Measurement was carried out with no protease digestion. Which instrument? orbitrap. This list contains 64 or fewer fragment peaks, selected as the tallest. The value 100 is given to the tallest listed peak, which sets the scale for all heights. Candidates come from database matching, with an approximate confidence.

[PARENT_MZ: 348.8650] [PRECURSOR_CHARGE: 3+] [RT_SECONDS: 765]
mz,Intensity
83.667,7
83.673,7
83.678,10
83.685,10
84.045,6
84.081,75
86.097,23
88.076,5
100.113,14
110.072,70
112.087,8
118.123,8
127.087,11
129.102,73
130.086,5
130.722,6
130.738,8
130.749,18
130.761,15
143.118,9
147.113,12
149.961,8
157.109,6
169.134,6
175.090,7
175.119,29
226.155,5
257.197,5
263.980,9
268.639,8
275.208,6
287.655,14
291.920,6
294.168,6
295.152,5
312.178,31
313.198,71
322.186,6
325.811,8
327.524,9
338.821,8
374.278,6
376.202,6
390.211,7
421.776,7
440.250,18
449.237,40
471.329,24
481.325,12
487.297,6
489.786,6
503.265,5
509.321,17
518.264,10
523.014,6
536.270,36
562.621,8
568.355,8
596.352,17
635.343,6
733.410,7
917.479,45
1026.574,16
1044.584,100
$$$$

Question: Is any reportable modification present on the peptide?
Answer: Negative.

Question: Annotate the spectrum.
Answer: {"175.119": "y_1 +R", "312.178": "y_2 +H", "449.237": "y_3 +H", "536.270": "y_4 +S", "268.639": "y_4++", "635.343": "y_5 +V", "313.198": "b_3 +RVG", "509.321": "b_5 +PV", "596.352": "b_6 +S", "733.410": "b_7 +H", "157.109": "y_1-H2O", "294.168": "y_2-H2O", "295.152": "y_2-NH3", "518.264": "y_4-H2O", "481.325": "a_5", "568.355": "a_6", "1044.584": "precursor", "110.072": "immonium H", "112.087": "immonium R-NH3"}

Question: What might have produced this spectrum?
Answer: RVGPVSHHR
Confidence: 0.99
Other candidates: none

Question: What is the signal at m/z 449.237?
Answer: m/z: 449.237 | Ion: y_3 | Description: the last 3 residues (HHR), charge 1+

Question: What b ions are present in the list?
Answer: b3, b5, b6 and b7.

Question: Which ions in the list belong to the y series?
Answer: y1, y2, y3, y4 and y5.

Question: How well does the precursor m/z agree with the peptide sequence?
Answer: From the calculated m/z, 348.8652, an error of -0.5 ppm follows.